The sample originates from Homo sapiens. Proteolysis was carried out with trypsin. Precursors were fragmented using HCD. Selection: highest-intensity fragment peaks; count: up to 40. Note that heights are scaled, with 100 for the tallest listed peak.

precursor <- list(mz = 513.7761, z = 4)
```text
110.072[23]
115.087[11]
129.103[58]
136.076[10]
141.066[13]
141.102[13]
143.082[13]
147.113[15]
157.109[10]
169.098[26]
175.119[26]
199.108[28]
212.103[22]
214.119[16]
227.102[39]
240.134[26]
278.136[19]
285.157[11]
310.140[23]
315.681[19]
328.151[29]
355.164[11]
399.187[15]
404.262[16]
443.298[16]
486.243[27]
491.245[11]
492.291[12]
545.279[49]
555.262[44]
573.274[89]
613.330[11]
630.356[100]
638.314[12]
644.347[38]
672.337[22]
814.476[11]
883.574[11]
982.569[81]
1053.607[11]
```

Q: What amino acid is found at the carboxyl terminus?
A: R, that is, arginine.

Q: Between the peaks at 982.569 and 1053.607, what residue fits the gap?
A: Subtraction gives 71.038, which matches the residue mass of alanine (A) (71.037).

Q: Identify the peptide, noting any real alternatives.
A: RNTNSVPETAPAAIPETKR
Assignment confidence: 99%

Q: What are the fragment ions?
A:
115.087  int(AA-CO)
141.102  int(AP-CO)
143.082  int(AA)
157.109  y1-H2O
169.098  int(AP)
175.119  y1
199.108  int(PE-CO)
227.102  int(PE)
240.134  int(APA)
278.136  b5-H2O++
310.140  int(PET-H2O)
315.681  y5++
328.151  int(PET)
399.187  int(PETA)
404.262  y3
486.243  b4
491.245  b9-H2O++
545.279  a5
555.262  b5-H2O
573.274  b5
613.330  y5-NH3
630.356  y5
644.347  a6
672.337  b6
814.476  y7
982.569  y9
1053.607  y10

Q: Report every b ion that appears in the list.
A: b4, b5 and b6.

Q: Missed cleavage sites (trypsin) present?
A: The enzyme failed to cut after R1 and K18, giving a count of 2.